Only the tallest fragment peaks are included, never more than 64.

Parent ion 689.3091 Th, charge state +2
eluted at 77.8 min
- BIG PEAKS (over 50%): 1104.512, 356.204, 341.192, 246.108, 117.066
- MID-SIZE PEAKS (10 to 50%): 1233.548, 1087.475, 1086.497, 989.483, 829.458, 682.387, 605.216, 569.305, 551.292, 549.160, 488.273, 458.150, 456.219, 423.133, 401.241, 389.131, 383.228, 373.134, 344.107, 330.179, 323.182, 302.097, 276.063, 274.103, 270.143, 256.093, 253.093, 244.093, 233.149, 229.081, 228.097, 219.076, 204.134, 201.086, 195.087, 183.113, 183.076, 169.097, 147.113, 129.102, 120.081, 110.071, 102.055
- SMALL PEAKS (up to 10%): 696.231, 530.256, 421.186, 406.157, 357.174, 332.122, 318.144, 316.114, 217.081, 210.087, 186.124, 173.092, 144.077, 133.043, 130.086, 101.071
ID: [Carbamidomethyl]-SEDC[Carbamidomethyl]FILDHGK
Estimated probability: 80%
Other candidates: SE[Carbamidomethyl]DC[Carbamidomethyl]FILDHGK - 5%
The doubt is over which residue is modified.
Peak assignments (first sequence): immonium E = 102.055; immonium H = 110.071; a1 = 117.066; immonium F = 120.081; y1-H2O = 129.102; y1-NH3 = 130.086; immonium C(cam) = 133.043; y1 = 147.113; y2-H2O = 186.124; HG internal = 195.087; y2 = 204.134; a2 = 246.108; DH internal = 253.093; b2-H2O = 256.093; b2 = 274.103; DC[Carbamidomethyl] internal = 276.063; y3-H2O = 323.182; y3 = 341.192; b3 = 389.131; DC[Carbamidomethyl]F internal = 423.133; y4 = 456.219; b4 = 549.160; y5-H2O = 551.292; y5 = 569.305; y6 = 682.387; b5 = 696.231; y7 = 829.458; y8 = 989.483; y9-H2O = 1086.497; y9 = 1104.512; y10 = 1233.548

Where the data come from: The sample was sourced from Homo sapiens. Tape-stripped stratum corneum; RapiGest extraction with sonication and heating, TCEP reduction, iodoacetamide alkylation, trypsin digestion, Oasis HLB desalting; label-free LC-MS/MS on Q Exactive. Experimental condition: material: tape-stripped skin stratum corneum; clinical group: normal skin. The protease here was trypsin. Fragmentation was carried out by HCD, with Q Exactive as the instrument.